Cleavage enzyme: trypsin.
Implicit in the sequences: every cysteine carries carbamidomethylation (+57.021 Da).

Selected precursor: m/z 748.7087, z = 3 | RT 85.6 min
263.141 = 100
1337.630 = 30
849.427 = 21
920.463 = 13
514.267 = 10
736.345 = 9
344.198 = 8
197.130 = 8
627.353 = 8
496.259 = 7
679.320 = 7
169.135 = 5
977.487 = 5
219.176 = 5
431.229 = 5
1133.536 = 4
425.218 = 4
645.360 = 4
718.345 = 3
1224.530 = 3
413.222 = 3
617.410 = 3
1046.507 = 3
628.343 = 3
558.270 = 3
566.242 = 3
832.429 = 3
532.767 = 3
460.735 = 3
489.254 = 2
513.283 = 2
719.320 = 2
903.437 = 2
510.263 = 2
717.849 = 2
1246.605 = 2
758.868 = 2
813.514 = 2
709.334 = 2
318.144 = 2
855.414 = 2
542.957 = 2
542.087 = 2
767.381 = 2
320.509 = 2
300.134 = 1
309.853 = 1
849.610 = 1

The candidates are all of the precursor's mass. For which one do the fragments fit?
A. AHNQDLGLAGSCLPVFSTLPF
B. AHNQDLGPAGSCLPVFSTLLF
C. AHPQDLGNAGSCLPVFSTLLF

The peptide is AHNQDLGLAGSCLPVFSTLPF (A).

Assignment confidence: firm
Assigned peaks:
169.135	internal-PV-28
197.130	internal-PV
263.141	y2
344.198	internal-PVF
425.218	b8^2
431.229	internal-PVFS
460.735	b9^2
489.254	b10^2
532.767	b11^2
566.242	b5
645.360	internal-PVFSTL
679.320	b6
709.334	b14-17^2
717.849	b14^2
719.320	b7-17
736.345	b7
758.868	b15-17^2
767.381	b15^2
849.427	b8
903.437	b9-17
920.463	b9
977.487	b10
1046.507	b11-18
1337.630	b13